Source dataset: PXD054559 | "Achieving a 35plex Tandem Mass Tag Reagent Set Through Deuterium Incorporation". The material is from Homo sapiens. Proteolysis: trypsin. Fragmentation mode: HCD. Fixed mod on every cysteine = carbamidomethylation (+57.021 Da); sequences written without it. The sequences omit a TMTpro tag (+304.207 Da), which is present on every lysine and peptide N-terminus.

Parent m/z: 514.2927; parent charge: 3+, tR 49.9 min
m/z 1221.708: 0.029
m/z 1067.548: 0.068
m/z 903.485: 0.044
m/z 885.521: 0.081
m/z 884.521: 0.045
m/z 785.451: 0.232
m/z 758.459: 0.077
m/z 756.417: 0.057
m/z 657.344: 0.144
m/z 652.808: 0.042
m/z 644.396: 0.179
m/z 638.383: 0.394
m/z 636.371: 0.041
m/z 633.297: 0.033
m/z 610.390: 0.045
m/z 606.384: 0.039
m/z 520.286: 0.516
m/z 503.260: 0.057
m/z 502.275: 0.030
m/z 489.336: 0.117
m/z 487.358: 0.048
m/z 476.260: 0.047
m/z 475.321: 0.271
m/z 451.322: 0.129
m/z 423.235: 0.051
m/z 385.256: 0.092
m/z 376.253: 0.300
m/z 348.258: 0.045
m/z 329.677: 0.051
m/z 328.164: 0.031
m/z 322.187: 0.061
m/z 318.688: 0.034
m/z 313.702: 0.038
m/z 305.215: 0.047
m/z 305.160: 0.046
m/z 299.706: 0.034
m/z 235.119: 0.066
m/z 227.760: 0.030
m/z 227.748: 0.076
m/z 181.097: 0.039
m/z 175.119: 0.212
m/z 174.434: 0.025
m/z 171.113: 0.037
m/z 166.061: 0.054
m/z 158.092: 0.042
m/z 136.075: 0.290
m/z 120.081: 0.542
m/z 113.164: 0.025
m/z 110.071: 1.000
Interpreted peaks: {"y1 +R": 175.119, "y2 +F": 322.187, "y3 +T": 423.235, "y4 +P": 520.286, "y5 +H": 657.344, "y6 +V": 756.417, "y7 +F": 903.485, "b1 +A": 376.253, "b2 +V": 475.321, "b3 +Y": 638.383, "b4 +F": 785.451, "b5 +V": 884.521, "y1-NH3": 158.092, "y2-NH3": 305.160, "y4-H2O": 502.275, "y4-NH3": 503.260, "a1": 348.258, "a3": 610.390, "internal-HP": 235.119, "immonium H": 110.071, "immonium F": 120.081, "immonium Y": 136.075, "whole tag": 305.215}
Candidates, best first:
1) AVYFVHPTFR 99%
Molecular formula: C69[13C]7H110N16[15N]2O16; Theoretical neutral mass: 1539.8523 Da; Precursor mass error: +2.6 ppm; Explained intensity: 75%; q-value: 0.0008; From protein: Ganglioside-induced differentiation-associated protein 2 (GDAP2, Q9NXN4); Location: 423-432; Neutral mass: 1539.856 Da